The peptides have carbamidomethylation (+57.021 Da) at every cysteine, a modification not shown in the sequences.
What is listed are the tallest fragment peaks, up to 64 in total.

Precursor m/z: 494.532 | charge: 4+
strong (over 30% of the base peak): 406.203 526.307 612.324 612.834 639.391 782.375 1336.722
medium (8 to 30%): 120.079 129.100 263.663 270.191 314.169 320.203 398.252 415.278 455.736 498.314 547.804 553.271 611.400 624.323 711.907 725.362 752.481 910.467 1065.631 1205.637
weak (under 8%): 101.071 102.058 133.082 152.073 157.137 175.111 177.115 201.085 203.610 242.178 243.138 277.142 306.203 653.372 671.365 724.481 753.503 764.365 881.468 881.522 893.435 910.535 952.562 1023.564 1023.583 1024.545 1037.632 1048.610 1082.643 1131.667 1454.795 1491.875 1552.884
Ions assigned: 526.307 b4 | 612.324 y12++ | 639.391 b5 | 782.375 y8 | 406.203 y4 | 1336.722 y13 | 611.400 a5 | 398.252 b3 | 910.467 y9 | 1205.637 y12-H2O | 120.079 immonium F | 553.271 y5 | 547.804 y11++ | 752.481 b6 | 270.191 b2 | 320.203 b5++ | 498.314 a4 | 314.169 IEA internal | 1065.631 b9 | 455.736 y9++ | 725.362 y7 | 263.663 b4++ | 881.522 b7 | 952.562 b8 | 1023.564 y10 | 277.142 y5++ | 724.481 a6 | 101.071 immonium Q | 203.610 y4++ | 764.365 y8-H2O | 1048.610 b9-NH3 | 893.435 y9-NH3 | 1552.884 b14-NH3
Best hit: RLQQLIEALKGTAFSSGR
Confidence: very strong, 99%
Molecular formula: C86H147N27O26
Intensity explained: 81%

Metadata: Sample species: Sus scrofa domesticus. Conditions of this sample: material: spermatozoa. Proteins were proteolysed with trypsin. Data were collected on TripleTOF 5600.